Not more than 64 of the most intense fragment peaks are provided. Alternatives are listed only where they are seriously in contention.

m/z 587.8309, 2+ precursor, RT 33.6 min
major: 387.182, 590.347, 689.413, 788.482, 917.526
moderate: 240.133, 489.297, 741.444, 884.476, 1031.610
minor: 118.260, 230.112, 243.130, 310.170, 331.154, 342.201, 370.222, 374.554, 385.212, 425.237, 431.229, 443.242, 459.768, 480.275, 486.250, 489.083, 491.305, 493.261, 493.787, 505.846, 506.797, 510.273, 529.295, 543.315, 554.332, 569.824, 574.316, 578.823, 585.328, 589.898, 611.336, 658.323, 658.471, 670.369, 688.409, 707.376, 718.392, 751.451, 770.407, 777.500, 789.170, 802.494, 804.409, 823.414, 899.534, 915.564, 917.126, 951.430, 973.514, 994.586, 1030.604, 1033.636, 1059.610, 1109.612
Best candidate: (+43.01)-TIEVVTTQLK (90%)
Mods: carbamylation on the N-terminus
Mass error: -11.3 ppm
Intensity explained: 71%
Bonds covered: 6 of 9
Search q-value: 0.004
Protein: Triosephosphate isomerase (PDIGIT_LOCUS14128, A0A9W4XWJ0)
Peak identities: y4 = 489.30, y5 = 590.35, y6 = 689.41, y7 = 788.48, y8 = 917.53, y9 = 1030.60, b3 = 387.18, b4 = 486.25, b5 = 585.33, y9-H2O++ = 506.80, b2-H2O = 240.13, parent-H2O++ = 578.82, internal TQ = 230.11, internal IE = 243.13, internal IEV = 342.20

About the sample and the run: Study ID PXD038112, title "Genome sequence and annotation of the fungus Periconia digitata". Biological source: Periconia digitata. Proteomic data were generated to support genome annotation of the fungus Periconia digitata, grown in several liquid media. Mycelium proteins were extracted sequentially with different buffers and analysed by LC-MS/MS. Conditions of this sample: strain: Y3 (CNCM I-4278); material: mycelium. Digestion: trypsin. The data come from timsTOF Pro.